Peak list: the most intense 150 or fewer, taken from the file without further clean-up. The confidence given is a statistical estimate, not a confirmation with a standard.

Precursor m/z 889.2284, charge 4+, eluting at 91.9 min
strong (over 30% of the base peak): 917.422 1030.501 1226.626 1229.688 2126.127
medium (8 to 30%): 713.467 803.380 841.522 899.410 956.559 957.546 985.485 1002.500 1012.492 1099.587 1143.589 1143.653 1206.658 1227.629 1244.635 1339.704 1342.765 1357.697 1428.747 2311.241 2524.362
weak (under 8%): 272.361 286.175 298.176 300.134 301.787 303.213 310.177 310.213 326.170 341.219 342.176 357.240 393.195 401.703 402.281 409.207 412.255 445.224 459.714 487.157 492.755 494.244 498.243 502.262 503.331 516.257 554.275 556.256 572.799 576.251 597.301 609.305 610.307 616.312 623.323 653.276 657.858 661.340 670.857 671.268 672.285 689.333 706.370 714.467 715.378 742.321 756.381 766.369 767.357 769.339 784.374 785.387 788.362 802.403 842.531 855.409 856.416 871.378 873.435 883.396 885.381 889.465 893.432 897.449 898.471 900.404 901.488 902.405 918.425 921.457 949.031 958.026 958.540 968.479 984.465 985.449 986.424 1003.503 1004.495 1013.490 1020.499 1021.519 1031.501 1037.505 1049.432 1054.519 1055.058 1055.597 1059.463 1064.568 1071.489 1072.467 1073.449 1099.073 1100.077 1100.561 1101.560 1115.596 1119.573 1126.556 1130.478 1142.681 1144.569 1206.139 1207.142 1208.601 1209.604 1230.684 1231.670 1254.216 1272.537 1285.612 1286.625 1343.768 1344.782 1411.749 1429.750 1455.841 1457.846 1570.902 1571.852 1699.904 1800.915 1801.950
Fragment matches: 303.213 -> y2 | 402.281 -> y3 | 503.331 -> y4 | 713.467 -> y6 | 357.240 -> y6^2+ | 841.522 -> y7 | 956.559 -> y8 | 1055.597 -> y9 | 1229.688 -> y11 | 1342.765 -> y12 | 1455.841 -> y13 | 1570.902 -> y14 | 1699.904 -> y15 | 957.546 -> y17^2+ | 2126.127 -> y19 | 1099.073 -> y20^2+ | 1206.139 -> y22^2+ | 2524.362 -> y23 | 576.251 -> b5 | 689.333 -> b6 | 803.380 -> b7 | 917.422 -> b8 | 1030.501 -> b9 | 1143.589 -> b10 | 1244.635 -> b11 | 1357.697 -> b12 | 1428.747 -> b13 | 412.255 -> y7-18^2+ | 949.031 -> y17-17^2+ | 1055.058 -> y19-17^2+ | 899.410 -> b8-18 | 1012.492 -> b9-18 | 1126.556 -> b10-17 | 1226.626 -> b11-18 | 1339.704 -> b12-18 | 670.857 -> b12-17^2+ | 1411.749 -> b13-17 | 706.370 -> b13-17^2+ | 661.340 -> a6 | 1115.596 -> a10 | 286.175 -> int TLA | 326.170 -> int PDL | 341.219 -> int NLI | 342.176 -> int LNN | 556.256 -> int PDLTE | 714.467 -> y6 isotope | 842.531 -> y7 isotope | 918.425 -> b8 isotope | 1013.490 -> b9-18 isotope | 1031.501 -> b9 isotope | 1227.629 -> b11-18 isotope | 1230.684 -> y11 isotope | 1343.768 -> y12 isotope | 1344.782 -> y12 2nd isotope | 1429.750 -> b13 isotope
Candidate sequences:
#1 HTAEHLNNLITLAPDLTEDLLSSVDQPLTVKR | 99%
PTMs: none
Formula: C155H257N43O52
Monoisotopic mass: 3552.8788 Da
Precursor mass error: +1.6 ppm
Matched intensity: 67%
Organism: Sordaria macrospora
Measured neutral mass: 3552.884 Da

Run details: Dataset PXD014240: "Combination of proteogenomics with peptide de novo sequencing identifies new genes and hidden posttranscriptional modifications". Material from Sordaria macrospora was analysed. Protease for the digest: trypsin.